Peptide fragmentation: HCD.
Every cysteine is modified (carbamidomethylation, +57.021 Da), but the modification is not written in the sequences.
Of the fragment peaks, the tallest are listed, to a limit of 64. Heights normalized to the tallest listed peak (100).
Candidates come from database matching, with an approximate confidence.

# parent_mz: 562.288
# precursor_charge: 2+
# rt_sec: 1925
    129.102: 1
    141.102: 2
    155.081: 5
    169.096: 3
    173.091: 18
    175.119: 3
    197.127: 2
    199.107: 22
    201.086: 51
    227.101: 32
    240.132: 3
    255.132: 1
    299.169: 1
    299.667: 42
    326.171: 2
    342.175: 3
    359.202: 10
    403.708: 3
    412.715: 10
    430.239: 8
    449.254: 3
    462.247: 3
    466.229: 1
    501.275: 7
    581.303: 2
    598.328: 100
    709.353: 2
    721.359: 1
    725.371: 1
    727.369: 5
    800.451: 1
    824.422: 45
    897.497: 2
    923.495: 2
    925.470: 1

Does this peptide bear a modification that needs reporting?
No, there is none to report.

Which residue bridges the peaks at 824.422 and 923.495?
For a gap of 99.073, the match is valine (V), with residue mass 99.068.

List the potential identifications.
AEVPEPAAPSR, high, 99%

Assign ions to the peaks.
141.102  internal PA-CO
169.096  internal PA
173.091  a2
175.119  y1
197.127  internal VP
199.107  internal PE-CO
201.086  b2
227.101  internal PE
240.132  internal PAA
299.667  y6++
326.171  internal EVP
342.175  y3-NH3
359.202  y3
403.708  y8-H2O++
412.715  y8++
430.239  y4
462.247  y9++
466.229  internal PEPAA
501.275  y5
581.303  y6-NH3
598.328  y6
709.353  y7-H2O
727.369  y7
824.422  y8
923.495  y9

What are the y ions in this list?
y1, y3, y4, y5, y6, y7, y8 and y9.

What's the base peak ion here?
Identity of m/z 598.328: y6 - the last 6 residues (PAAPSR), charge 1+.